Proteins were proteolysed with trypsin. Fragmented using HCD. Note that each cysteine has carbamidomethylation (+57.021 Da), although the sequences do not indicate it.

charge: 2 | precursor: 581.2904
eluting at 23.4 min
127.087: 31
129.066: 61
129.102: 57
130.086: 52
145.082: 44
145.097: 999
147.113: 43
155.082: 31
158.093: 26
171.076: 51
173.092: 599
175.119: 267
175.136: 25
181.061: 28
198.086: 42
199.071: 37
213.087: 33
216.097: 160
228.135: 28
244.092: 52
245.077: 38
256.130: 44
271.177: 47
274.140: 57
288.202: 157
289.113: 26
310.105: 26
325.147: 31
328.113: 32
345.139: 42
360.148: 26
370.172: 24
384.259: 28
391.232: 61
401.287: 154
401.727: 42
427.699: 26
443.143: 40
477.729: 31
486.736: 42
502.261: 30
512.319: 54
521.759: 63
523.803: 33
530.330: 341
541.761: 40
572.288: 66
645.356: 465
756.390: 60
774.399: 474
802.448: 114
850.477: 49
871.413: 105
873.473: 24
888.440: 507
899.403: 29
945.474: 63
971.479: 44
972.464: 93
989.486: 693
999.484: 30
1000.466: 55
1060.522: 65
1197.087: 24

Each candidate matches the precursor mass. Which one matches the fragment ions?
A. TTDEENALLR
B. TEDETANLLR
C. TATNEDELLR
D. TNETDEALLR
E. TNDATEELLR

Answer: C, TATNEDELLR. For the b and y ions, the match counts are 4 for A, 4 for B, 11 for C, 6 for D and 6 for E.

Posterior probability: 99%
Peaks accounted for: [(175.119, "y1"), (288.202, "y2"), (401.287, "y3"), (530.330, "y4"), (645.356, "y5"), (774.399, "y6"), (888.440, "y7"), (989.486, "y8"), (1060.522, "y9"), (173.092, "b2"), (274.140, "b3"), (158.093, "y1-17"), (271.177, "y2-17"), (384.259, "y3-17"), (512.319, "y4-18"), (756.390, "y6-18"), (871.413, "y7-17"), (971.479, "y8-18"), (972.464, "y8-17"), (486.736, "y8-17^2"), (521.759, "y9-18^2"), (155.082, "b2-18"), (256.130, "b3-18"), (370.172, "b4-18"), (145.097, "a2"), (572.288, "parent-18^2"), (198.086, "int. TN-18"), (216.097, "int. TN"), (244.092, "int. NE"), (245.077, "int. ED"), (345.139, "int. TNE")]